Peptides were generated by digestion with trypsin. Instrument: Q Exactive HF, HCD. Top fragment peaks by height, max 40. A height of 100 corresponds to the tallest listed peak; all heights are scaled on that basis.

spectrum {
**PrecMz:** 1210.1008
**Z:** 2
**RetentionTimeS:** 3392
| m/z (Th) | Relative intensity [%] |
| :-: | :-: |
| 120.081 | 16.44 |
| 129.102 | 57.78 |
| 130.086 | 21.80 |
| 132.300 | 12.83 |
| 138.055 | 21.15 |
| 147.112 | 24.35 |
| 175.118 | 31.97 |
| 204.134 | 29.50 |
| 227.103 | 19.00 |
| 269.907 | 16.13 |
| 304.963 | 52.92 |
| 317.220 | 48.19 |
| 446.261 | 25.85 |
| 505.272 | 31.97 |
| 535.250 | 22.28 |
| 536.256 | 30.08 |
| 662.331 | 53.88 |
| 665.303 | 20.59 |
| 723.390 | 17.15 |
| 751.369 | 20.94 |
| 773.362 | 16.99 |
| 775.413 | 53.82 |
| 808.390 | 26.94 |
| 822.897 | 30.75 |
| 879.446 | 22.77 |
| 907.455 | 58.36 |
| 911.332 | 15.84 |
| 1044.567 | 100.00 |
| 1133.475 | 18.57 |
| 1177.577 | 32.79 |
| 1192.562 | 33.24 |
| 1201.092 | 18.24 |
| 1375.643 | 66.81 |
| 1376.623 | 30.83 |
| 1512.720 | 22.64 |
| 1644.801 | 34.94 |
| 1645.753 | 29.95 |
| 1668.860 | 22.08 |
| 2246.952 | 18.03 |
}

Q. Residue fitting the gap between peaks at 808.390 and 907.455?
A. A gap of 99.065 fits valine (V), residue mass 99.068.

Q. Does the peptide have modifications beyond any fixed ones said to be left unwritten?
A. Yes, this peptide carries deamidation on N13.

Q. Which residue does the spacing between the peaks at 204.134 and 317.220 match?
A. It works out to 113.086, which fits leucine or isoleucine (L/I) (residue mass 113.084).

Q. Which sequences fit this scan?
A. LSNADIHGVHSEN(+0.98)GLVLSEELGK [fairly confident, 90%]

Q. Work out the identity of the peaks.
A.
y1: 147.112
y2: 204.134
y3: 317.220
y4: 446.261
y6: 662.331
y7: 775.413
y16: 1668.860
b7: 751.369
b8: 808.390
b9: 907.455
b13: 1375.643
b15²⁺: 773.362
b16: 1644.801
b16²⁺: 822.897
b17²⁺: 879.446
y1-H2O: 129.102
y1-NH3: 130.086
p-H2O²⁺: 1201.092

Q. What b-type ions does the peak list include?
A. b7, b8, b9, b13, b15, b16 and b17.